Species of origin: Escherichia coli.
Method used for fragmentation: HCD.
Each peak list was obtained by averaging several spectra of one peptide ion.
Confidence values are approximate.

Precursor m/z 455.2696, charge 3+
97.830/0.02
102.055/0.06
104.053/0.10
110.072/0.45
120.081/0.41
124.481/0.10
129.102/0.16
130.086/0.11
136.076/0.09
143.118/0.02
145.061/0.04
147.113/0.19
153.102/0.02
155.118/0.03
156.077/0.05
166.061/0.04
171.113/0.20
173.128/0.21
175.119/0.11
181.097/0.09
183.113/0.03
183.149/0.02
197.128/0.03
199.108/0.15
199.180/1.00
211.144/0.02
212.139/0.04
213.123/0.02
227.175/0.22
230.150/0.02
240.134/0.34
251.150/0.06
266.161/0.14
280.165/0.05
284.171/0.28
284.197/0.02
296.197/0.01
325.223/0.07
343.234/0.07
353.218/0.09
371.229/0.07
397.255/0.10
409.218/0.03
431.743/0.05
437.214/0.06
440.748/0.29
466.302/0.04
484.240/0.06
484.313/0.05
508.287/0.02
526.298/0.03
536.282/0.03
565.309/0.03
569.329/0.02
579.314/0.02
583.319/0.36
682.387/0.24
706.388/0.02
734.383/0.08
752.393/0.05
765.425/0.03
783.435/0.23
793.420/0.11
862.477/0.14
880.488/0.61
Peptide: LLGSLPTVGEIHK
Est. probability: 0.99
Modifications: none
Molecular formula: C62H106N16O18
Matched intensity: 70%
Fragment matches: 102.06 is immonium E; 110.07 is immonium H; 129.10 is y1-H2O+; 130.09 is y1-NH3+; 143.12 is internal LG-CO; 145.06 is internal GS; 147.11 is y1+; 171.11 is internal LG; 181.10 is internal PT-H2O; 183.15 is internal LP-CO; 199.11 is internal PT; 199.18 is a2+; 211.14 is internal LP; 227.18 is b2+; 251.15 is internal IH; 266.16 is y2-H2O+; 284.17 is y2+; 284.20 is b3+; 343.23 is a4+; 353.22 is b4-H2O+; 371.23 is b4+; 397.26 is y3+; 431.74 is y8-H2O++; 437.21 is internal GEIH; 440.75 is y8++; 466.30 is b5-H2O+; 484.24 is internal PTVGE; 484.31 is b5+; 508.29 is y4-H2O+; 526.30 is y4+; 565.31 is y5-H2O+; 583.32 is y5+; 765.43 is y7-H2O+; 783.44 is y7+; 862.48 is y8-H2O+; 880.49 is y8+